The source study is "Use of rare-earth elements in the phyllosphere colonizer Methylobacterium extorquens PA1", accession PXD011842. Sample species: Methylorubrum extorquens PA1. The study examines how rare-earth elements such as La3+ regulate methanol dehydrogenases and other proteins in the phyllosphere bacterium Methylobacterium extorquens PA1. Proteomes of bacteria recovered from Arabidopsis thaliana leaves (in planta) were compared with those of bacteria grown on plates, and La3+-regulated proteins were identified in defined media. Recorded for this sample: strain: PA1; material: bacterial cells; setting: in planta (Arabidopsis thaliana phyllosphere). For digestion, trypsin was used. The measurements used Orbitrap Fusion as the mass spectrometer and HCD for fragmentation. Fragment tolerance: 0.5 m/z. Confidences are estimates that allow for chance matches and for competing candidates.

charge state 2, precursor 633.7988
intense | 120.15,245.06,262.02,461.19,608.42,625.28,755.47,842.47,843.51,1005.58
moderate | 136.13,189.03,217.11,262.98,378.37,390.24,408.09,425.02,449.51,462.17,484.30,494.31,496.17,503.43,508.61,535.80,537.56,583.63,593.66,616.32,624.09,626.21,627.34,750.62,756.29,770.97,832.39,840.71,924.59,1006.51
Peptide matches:
1) FNYSFFATNR (prob. 99%)
Chemical formula: C60H79N15O16; Monoisotopic mass: 1265.5829 Da; Mass error: +0.1 ppm; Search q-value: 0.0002; Neutral mass: 1265.583 Da; Order taken from the database: F1-N2, T8-R10
Annotation:
Y immonium	136.13
b(2)-NH3	245.06
b(2)	262.02
y(6)++	378.37
y(3)	390.24
b(3)-NH3	408.09
b(3)	425.02
y(4)	461.19
y(4) isotope	462.17
a(4)	484.30
b(4)-H2O	494.31
y(8)++	503.43
y(5)	608.42
y(6)	755.47
y(6) isotope	756.29
y(7)	842.47
y(7) isotope	843.51
y(8)	1005.58
y(8) isotope	1006.51